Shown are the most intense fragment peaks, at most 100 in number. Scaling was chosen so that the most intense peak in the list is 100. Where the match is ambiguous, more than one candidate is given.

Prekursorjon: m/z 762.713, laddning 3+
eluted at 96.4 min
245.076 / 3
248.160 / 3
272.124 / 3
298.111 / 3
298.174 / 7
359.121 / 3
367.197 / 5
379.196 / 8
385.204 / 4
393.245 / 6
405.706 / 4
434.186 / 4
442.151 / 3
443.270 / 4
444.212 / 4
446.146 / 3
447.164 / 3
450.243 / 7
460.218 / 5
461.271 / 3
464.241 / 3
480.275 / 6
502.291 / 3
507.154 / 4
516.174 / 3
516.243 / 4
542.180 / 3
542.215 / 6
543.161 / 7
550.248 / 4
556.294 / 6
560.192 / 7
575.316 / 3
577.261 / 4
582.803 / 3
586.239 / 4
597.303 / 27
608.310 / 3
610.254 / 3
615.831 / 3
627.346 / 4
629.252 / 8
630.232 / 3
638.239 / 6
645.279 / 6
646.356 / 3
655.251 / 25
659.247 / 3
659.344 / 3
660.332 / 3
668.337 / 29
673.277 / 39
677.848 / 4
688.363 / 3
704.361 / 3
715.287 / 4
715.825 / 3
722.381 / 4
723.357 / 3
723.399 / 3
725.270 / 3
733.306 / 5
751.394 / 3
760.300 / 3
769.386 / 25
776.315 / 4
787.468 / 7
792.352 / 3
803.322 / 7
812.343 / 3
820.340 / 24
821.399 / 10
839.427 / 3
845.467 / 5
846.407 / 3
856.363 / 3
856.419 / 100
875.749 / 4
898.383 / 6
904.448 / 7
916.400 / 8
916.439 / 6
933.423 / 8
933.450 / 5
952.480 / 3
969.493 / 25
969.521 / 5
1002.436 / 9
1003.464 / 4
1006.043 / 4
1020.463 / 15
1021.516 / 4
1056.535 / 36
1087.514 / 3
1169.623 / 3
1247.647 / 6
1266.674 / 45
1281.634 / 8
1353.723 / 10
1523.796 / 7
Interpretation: SNDENLFLSPISISTAFAMTK, weak or SNDENIFLSPISISTAFAMTK, weak
Neutral mass: 2285.117 Da
Assignments (best match): 245.076 -> int. DE | 248.160 -> y2 | 298.174 -> int. LSP | 359.121 -> int. NDE | 379.196 -> y3 | 385.204 -> y7^2 | 446.146 -> b4 | 450.243 -> y4 | 461.271 -> int. LFLS | 542.180 -> b5-H2O | 543.161 -> b5-NH3 | 560.192 -> b5 | 597.303 -> y5 | 645.279 -> a6 | 668.337 -> y6 | 673.277 -> b6 | 751.394 -> y7-H2O | 769.386 -> y7 | 792.352 -> a7 | 803.322 -> b7-NH3 | 820.340 -> b7 | 856.419 -> y8 | 916.400 -> b8-NH3 | 933.423 -> b8 | 952.480 -> y9-NH3 | 969.521 -> y9 | 1002.436 -> b9-H2O | 1020.463 -> b9 | 1056.535 -> y10 | 1169.623 -> y11 | 1266.674 -> y12 | 1353.723 -> y13

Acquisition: Peptides were generated by digestion with trypsin. For these measurements the instrument was timsTOF Pro.